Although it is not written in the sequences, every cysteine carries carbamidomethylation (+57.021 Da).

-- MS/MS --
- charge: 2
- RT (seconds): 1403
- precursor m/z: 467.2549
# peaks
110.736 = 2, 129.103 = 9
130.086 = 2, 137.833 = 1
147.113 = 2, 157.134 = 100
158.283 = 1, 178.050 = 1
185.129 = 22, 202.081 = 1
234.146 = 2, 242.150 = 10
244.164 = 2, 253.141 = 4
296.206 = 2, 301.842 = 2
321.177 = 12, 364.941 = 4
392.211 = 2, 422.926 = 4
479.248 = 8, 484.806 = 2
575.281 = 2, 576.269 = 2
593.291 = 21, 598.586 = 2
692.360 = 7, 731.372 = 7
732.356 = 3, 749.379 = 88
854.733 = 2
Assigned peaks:
m/z 147.113: y1 +K
m/z 234.146: y2 +S
m/z 321.177: y3 +S
m/z 392.211: y4 +A
m/z 479.248: y5 +S
m/z 593.291: y6 +N
m/z 692.360: y7 +V
m/z 749.379: y8 +G
m/z 185.129: b2 +AI
m/z 242.150: b3 +G
m/z 129.103: y1-H2O
m/z 130.086: y1-NH3
m/z 575.281: y6-H2O
m/z 576.269: y6-NH3
m/z 731.372: y8-H2O
m/z 732.356: y8-NH3
m/z 157.134: a2
m/z 202.081: int. NS
Peptide call: AIGVNSASSK, probability 99%
Modifications: none; Chemical formula: C38H68N12O15; Monoisotopic mass: 932.4927 Da; From protein: Protein enabled homolog (ENAH, Q8N8S7); Position in protein: 418-427; Species: Homo sapiens; Neutral mass: 932.495 Da

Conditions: Sample origin: Homo sapiens. Fragmented by HCD.